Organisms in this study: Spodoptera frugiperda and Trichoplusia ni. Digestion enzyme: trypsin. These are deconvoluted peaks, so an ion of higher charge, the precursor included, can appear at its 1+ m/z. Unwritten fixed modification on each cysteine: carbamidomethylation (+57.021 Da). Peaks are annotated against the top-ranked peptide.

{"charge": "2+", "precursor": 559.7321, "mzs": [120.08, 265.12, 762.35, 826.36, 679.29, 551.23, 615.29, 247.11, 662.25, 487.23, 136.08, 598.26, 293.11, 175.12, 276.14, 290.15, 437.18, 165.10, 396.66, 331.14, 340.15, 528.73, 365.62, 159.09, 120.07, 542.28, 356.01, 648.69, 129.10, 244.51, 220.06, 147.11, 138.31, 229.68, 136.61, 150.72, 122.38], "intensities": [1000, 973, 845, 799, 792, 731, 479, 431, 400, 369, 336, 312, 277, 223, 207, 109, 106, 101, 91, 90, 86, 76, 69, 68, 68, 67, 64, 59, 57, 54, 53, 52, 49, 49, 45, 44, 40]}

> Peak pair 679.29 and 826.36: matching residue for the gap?
Measured gap 147.07 versus residue mass 147.07: a match to phenylalanine (F).

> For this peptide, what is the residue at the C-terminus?
Arginine, symbol R.

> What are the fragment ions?
- 120.08: Imm-F
- 136.08: Imm-Y
- 175.12: y1
- 265.12: a2
- 276.14: internal FQ
- 290.15: y2
- 293.11: b2
- 331.14: y5-H2O²⁺
- 340.15: y5²⁺
- 437.18: y3
- 487.23: y4-CH4SO
- 551.23: y4
- 615.29: y5-CH4SO
- 662.25: y5-NH3
- 679.29: y5
- 762.35: y6-CH4SO
- 826.36: y6

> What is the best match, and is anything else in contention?
#1 EYFQNM[+15.9949]DR | confident

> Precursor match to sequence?
A theoretical m/z of 559.7322 puts the error at -0.2 ppm.

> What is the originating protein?
DNA topoisomerase 2 (LOC113498195, A0A7E5W079, Trichoplusia ni), residues 630 to 637.

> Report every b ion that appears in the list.
b2.

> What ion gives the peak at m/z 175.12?
The peak at m/z 175.12 is assigned to y1, which represents the last residue (R), charge 1+.